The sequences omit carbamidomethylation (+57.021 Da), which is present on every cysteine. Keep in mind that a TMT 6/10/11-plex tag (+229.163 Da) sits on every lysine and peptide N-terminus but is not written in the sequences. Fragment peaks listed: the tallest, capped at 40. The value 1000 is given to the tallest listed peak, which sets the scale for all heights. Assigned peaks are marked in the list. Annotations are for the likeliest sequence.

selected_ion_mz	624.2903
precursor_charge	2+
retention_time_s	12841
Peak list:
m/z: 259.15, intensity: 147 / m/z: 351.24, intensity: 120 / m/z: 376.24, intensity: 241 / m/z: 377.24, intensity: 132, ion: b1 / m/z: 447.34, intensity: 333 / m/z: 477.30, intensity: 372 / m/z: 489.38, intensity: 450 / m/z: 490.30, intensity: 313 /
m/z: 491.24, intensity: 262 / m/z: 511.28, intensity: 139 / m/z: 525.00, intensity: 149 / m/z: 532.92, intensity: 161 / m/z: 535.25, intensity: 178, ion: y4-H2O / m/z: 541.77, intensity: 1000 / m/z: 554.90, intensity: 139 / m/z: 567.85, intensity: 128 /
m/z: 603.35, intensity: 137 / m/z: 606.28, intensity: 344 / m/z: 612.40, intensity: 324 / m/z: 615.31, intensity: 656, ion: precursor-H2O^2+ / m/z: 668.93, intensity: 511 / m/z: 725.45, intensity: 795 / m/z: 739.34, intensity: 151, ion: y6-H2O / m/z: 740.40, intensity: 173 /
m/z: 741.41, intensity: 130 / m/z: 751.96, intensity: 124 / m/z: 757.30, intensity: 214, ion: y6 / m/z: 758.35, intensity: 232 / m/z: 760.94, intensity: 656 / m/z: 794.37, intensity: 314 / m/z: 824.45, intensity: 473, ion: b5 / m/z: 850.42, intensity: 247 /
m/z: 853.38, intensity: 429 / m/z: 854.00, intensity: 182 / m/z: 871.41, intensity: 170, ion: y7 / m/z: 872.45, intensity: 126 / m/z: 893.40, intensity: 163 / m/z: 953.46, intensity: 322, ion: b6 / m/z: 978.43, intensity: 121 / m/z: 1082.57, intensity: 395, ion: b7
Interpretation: FNFGEEEF (confident)
Cleavages seen: 5 of 7; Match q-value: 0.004; Protein: ATP-dependent RNA helicase DDX1 (Ddx1, Q641Y8); Taxon: Rattus norvegicus; Observed mass: 1246.566 Da; Specificity: one end was not made by the enzyme; Residues whose order the peaks leave open: F3-E5

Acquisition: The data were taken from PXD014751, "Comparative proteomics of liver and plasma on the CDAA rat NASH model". Organism(s): Rattus norvegicus. Recorded for this sample: strain: Han Wistar (RjHan:WI); time: 12 weeks on diet; diet: CDAA and CSAA animals mixed in one TMT plex. Cleaved with trypsin. These are CID spectra acquired on Orbitrap Fusion Lumos. The fragment scans are low resolution (about ±0.5 m/z).